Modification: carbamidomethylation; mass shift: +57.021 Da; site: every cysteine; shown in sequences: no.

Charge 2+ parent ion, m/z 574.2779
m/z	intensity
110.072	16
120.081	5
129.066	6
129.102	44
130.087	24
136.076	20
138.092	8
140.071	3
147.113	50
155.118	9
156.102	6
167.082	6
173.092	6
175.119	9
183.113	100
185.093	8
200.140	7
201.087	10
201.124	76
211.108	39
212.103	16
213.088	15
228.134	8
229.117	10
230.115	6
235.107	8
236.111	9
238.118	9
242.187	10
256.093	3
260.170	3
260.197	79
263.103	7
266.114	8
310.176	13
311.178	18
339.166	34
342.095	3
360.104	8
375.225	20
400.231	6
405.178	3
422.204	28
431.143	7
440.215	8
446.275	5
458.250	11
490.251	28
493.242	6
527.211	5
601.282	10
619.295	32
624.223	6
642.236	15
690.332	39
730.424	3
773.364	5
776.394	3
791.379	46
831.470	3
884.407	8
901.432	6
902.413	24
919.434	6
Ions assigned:
129.102 → y1-H2O+
130.087 → y1-NH3+
147.113 → y1+
173.092 → int(TA)
200.140 → int(VQ-CO)
201.087 → int(AE)
201.124 → a2+
211.108 → b2-H2O+
212.103 → int(QT-H2O)
228.134 → int(VQ)
229.117 → b2+
230.115 → int(QT)
242.187 → y2-H2O+
260.197 → y2+
339.166 → b3-H2O+
342.095 → int(EDD-H2O)
360.104 → int(EDD)
375.225 → y3+
431.143 → int(AEDD)
440.215 → b4-H2O+
490.251 → y4+
601.282 → y5-H2O+
619.295 → y5+
690.332 → y6+
773.364 → y7-H2O+
791.379 → y7+
901.432 → y8-H2O+
902.413 → y8-NH3+
919.434 → y8+
Peptide: EVQTAEDDLK (99%)
Elemental formula: C47H78N12O21
Mass error: +0.7 ppm
Backbone bonds with an ion: 8 of 9
Protein's organism: Homo sapiens
Residues whose order the peaks leave open: E1-V2

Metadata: Sample organism: Homo sapiens. Fragmentation was carried out by HCD.